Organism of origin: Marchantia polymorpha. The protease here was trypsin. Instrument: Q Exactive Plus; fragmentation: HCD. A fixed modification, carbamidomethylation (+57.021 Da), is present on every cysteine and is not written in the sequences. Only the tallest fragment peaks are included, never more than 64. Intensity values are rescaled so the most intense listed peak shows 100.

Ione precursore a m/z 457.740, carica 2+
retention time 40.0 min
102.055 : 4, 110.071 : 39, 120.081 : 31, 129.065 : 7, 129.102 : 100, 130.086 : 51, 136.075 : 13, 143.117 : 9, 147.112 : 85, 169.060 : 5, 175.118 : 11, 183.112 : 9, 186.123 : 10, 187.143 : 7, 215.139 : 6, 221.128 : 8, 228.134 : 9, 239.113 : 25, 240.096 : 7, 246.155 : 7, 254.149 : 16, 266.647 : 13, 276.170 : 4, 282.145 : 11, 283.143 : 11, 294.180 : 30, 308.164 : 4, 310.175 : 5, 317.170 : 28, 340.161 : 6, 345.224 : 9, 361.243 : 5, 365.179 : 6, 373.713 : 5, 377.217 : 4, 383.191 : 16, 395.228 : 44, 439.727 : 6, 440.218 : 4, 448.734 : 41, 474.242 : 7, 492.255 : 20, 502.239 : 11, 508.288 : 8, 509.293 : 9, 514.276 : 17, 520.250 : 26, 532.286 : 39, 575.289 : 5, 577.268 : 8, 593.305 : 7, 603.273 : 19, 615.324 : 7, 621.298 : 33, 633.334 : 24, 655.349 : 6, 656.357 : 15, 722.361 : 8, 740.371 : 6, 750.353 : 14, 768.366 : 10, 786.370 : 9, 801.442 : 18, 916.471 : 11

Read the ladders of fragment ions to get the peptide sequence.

Since the precursor at m/z 457.740 has charge 2+, its neutral mass is 913.465 Da.

Starting from water plus a proton (19.018), the y series reads from the C-terminus:
y1 147.112: +128.094 = K
y2 294.180: +147.068 = F
y3 395.228: +101.048 = T
y4 532.286: +137.058 = H
y5 633.334: +101.048 = T
MH+ exceeds the last y ion by 281.14, corresponding to an open gap

The b-ion series, read from the N-terminus, with a start of 1.007 (one proton):
b ion 169.060: +168.053 = an open gap
b ion 282.145: +113.085 = L/I
b ion 383.191: +101.046 = T
b ion 520.250: +137.059 = H
b ion 621.298: +101.048 = T
b ion 768.366: +147.068 = F
Gap from the last b ion to MH+ - H2O: 128.10 = K

Reading, N- to C-terminus: {168.053}LTHTFK (unresolved stretches are given as masses). Any L could be I.

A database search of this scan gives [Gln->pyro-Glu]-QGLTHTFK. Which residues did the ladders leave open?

[Gln->pyro-Glu]-QG weighs 168.053, for the gap of 168.053.
Total: 913.466 Da calculated, 913.465 Da from the precursor.

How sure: confident
Fragment assignments:
mz,ion
110.071,Imm-H
120.081,Imm-F
129.102,y1-H2O
130.086,y1-NH3
147.112,y1
169.060,b2
187.143,internal-LT-CO
215.139,internal-LT
239.113,internal-TH
254.149,a3
266.647,y4++
276.170,y2-H2O
282.145,b3
294.180,y2
308.164,y5-H2O++
317.170,y5++
340.161,internal-THT
365.179,b4-H2O
373.713,y6++
377.217,y3-H2O
383.191,b4
395.228,y3
448.734,p-H2O++
492.255,a5
502.239,b5-H2O
514.276,y4-H2O
520.250,b5
532.286,y4
593.305,a6
615.324,y5-H2O
621.298,b6
633.334,y5
740.371,a7
750.353,b7-H2O
768.366,b7